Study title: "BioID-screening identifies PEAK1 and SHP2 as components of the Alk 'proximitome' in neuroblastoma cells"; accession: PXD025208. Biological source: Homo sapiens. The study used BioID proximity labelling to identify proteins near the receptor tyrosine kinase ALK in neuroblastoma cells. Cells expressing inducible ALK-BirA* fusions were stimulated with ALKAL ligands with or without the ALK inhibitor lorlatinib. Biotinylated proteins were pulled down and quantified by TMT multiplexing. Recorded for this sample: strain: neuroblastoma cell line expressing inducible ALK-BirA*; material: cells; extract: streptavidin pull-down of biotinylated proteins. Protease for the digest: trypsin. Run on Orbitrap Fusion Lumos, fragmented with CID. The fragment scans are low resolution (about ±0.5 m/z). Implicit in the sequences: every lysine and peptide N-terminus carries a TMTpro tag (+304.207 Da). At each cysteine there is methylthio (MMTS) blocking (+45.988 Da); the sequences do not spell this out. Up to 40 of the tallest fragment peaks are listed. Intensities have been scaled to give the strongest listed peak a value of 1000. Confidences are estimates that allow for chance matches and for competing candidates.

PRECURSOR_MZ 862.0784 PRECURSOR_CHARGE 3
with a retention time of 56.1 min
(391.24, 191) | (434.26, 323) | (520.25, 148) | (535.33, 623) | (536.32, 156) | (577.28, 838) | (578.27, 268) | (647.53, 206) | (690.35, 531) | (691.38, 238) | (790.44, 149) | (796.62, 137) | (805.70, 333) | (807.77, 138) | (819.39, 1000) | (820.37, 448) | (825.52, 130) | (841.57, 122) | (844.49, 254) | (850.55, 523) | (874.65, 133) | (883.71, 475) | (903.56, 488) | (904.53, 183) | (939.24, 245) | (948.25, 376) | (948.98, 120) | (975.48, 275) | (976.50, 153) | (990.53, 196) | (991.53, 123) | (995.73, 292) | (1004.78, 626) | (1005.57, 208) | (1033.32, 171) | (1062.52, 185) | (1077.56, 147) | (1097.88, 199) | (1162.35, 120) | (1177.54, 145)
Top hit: ETPGTLSSDTNDSGVELGEESR
How sure: 99%
Molecular formula: C98[13C]7H171N27[15N]2O46 | Mass error: +1.0 ppm | Explained intensity: 86% | Bonds covered: 16 of 21 | Protein: Transforming acidic coiled-coil-containing protein 1 (TACC1, O75410)
Annotation: 819.39 -> y7, 577.28 -> y5, 1004.78 -> b17^2, 535.33 -> b2, 690.35 -> y6, 903.56 -> b6, 883.71 -> b15^2, 820.37 -> y7 13C, 948.25 -> b16^2 or y18^2, 805.70 -> b13^2, 434.26 -> b1, 995.73 -> b17-H2O^2, 975.48 -> y9, 578.27 -> y5 13C, 691.38 -> y6 13C, 647.53 -> b10^2, 1097.88 -> b19^2, 990.53 -> b7, 391.24 -> y3, 1062.52 -> y10, 904.53 -> b6 13C, 1033.32 -> b18^2, 536.32 -> b2 13C, 976.50 -> y9 13C, 790.44 -> b5, 520.25 -> y4, 1077.56 -> b8, 1177.54 -> y11, 796.62 -> b13-H2O^2, 874.65 -> b15-H2O^2, 991.53 -> b7 13C, 841.57 -> y16^2, 1162.35 -> b20^2